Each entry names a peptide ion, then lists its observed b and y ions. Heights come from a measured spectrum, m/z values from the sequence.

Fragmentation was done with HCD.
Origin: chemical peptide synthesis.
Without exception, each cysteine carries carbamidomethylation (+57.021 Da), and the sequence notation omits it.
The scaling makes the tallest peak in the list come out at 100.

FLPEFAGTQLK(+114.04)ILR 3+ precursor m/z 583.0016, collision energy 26
175.119:3% y1
261.160:15% b2
288.203:3% y2
378.758:2% y5++
401.287:5% y3
630.875:8% y10++
643.425:5% y4
695.396:2% y11++
743.922:100% y12++
756.509:4% y5
884.568:2% y6
985.615:1% y7
1042.637:4% y8
1113.674:2% y9
1260.742:2% y10

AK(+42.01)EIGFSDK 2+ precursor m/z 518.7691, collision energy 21
147.113:2% y1
242.150:62% b2
349.172:8% y3
371.193:28% b3
483.251:22% y8++
484.277:9% b4
496.240:4% y4
541.298:2% b5
553.262:31% y5
666.346:31% y6
688.366:4% b6
795.388:100% y7
890.425:2% b8
965.494:2% y8

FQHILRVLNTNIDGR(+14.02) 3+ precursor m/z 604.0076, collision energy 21
246.156:20% y2
276.134:23% b2
361.183:3% y3
398.235:5% b6++
413.193:13% b3
447.769:7% b7++
474.267:6% y4
504.311:18% b8++
526.277:8% b4
561.333:11% b9++
588.310:6% y5
611.856:8% b10++
642.873:32% y11++
668.878:8% b11++
689.358:5% y6
699.415:30% y12++
767.944:100% y13++
782.933:32% b13++
803.401:15% y7

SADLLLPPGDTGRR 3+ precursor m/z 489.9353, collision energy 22
159.076:13% b2
274.103:29% b3
379.699:2% y7++
387.187:17% b4
428.225:96% y8++
484.767:100% y9++
489.289:6% y4
500.271:15% b5
541.309:78% y10++
597.851:25% y11++
613.356:7% b6
655.365:65% y12++
690.883:2% y13++
758.390:2% y7
855.443:1% y8

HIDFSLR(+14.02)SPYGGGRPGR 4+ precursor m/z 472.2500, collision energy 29
175.119:3% y1
251.150:12% b2
329.193:6% y3
366.177:3% b3
442.243:3% b7++
458.585:2% y13+++
458.741:7% y9++
485.759:3% b8++
502.257:10% y10++
507.608:28% y14+++
519.936:3% b14+++
545.950:100% y15+++
583.645:84% y16+++
587.315:2% y11++
600.278:1% b5
615.817:1% b10++
643.857:1% y12++
818.421:1% y15++

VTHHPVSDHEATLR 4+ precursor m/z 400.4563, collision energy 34
175.119:56% y1
201.123:12% b2
238.124:5% b4++
288.203:17% y2
338.182:20% b3
363.698:54% y6++
375.528:12% y10+++
389.251:39% y3
421.212:24% y7++
437.214:5% b8++
460.288:100% y4
464.728:51% y8++
466.901:12% y12+++
475.241:10% b4
500.583:10% y13+++
505.744:5% b9++
514.262:29% y9++
562.788:83% y10++
589.330:63% y5
631.318:17% y11++
726.389:27% y6
841.416:7% y7
873.421:2% b8
928.448:39% y8
1027.517:15% y9
1124.569:10% y10

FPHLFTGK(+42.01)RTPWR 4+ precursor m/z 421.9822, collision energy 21
348.530:3% y8+++
382.187:3% b3
443.256:4% y6++
471.767:25% y7++
480.933:12% y11+++
495.271:4% b4
513.284:100% y12+++
522.291:33% y8++
595.825:13% y9++
652.367:12% y10++
720.897:2% y11++

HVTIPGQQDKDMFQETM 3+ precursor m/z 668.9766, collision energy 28
150.058:61% y1
237.135:51% b2
251.106:91% y2
338.182:17% b3
367.203:9% b7++
380.149:6% y3
451.266:100% b4
508.207:5% y4
605.341:10% b6
610.307:28% b11++
675.827:51% b12++
733.399:14% b7
749.361:30% b13++
813.391:26% b14++
861.458:9% b8
877.912:33% b15++
928.436:9% b16++
976.485:9% b9
1029.438:4% y8

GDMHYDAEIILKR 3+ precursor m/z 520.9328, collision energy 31
173.056:3% b2
175.119:21% y1
208.653:4% y3++
265.195:23% y4++
303.214:26% y2
321.737:31% y5++
386.258:3% y6++
395.645:3% b7++
416.298:95% y3
421.777:7% y7++
441.155:13% b4
460.166:6% b8++
479.290:6% y8++
529.382:100% y4
560.822:22% y9++
604.218:9% b5
629.351:26% y10++
642.466:32% y5
694.871:5% y11++
719.245:16% b6
771.509:8% y6
790.282:29% b7
842.546:5% y7
919.325:82% b8
957.573:7% y8
1032.409:26% b9
1120.636:4% y9
1145.493:2% b10

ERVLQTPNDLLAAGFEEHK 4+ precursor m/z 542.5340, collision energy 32
147.113:9% y1
207.111:8% y3++
284.172:26% y2
286.151:8% b2
313.685:20% b5++
345.166:10% y5++
364.208:16% b6++
373.677:25% y6++
385.219:18% b3
409.196:28% y7++
413.214:10% y3
444.714:15% y8++
480.909:35% y13+++
498.303:60% b4
501.256:12% y9++
527.270:6% b9++
542.257:49% y4
557.798:2% y10++
615.312:9% y11++
626.362:100% b5
640.354:10% b11++
672.333:12% y12++
689.325:22% y5
711.391:2% b13++
720.859:70% y13++
727.410:49% b6
746.347:83% y6
771.383:16% y14++
817.384:71% y7
888.421:83% y8
1001.505:32% y9
1053.532:5% b9
1114.589:9% y10
1229.616:7% y11
1343.659:3% y12

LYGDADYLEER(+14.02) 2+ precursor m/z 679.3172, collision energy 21
189.135:2% y1
277.155:41% b2
318.177:5% y2
334.176:7% b3
447.220:8% y3
449.203:11% b4
520.240:7% b5
541.243:6% y9++
560.304:11% y4
622.775:33% y10++
635.267:7% b6
723.367:14% y5
798.330:4% b7
838.394:20% y6
909.431:18% y7
911.415:3% b8
1024.458:9% y8
1040.457:2% b9
1081.480:100% y9
1169.500:2% b10
1244.543:6% y10

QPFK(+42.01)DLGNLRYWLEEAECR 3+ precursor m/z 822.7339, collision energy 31
175.119:8% y1
335.150:29% y2
373.187:17% b3
464.192:4% y3
535.229:16% y4
664.272:16% y5
706.325:11% y10++
762.867:11% y11++
793.315:24% y6
819.888:10% y12++
828.425:2% b7
848.399:70% y13++
904.941:80% y14++
906.399:22% y7
962.455:100% y15++
1047.507:26% y16++
1092.478:9% y8
1121.042:42% y17++
1146.541:2% b18++
1169.568:2% y18++
1255.541:13% y9

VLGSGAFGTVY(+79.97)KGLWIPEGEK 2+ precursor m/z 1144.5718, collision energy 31
147.113:2% y1
276.155:2% y2
333.177:10% y3
462.219:3% y4
485.272:3% b6
559.272:100% y5
672.356:13% y6
790.409:2% b9
800.395:2% y13++
828.905:2% y14++
858.436:8% y7
902.440:6% y15++
937.958:3% y16++
966.469:5% y17++
971.520:2% y8
1009.985:4% y18++
1028.541:8% y9
1038.495:9% y19++
1132.507:4% b11
1156.636:3% y10
1399.666:5% y11
1430.708:3% b14
1498.734:2% y12
1616.787:2% b15
1656.803:4% y14
1729.871:5% b16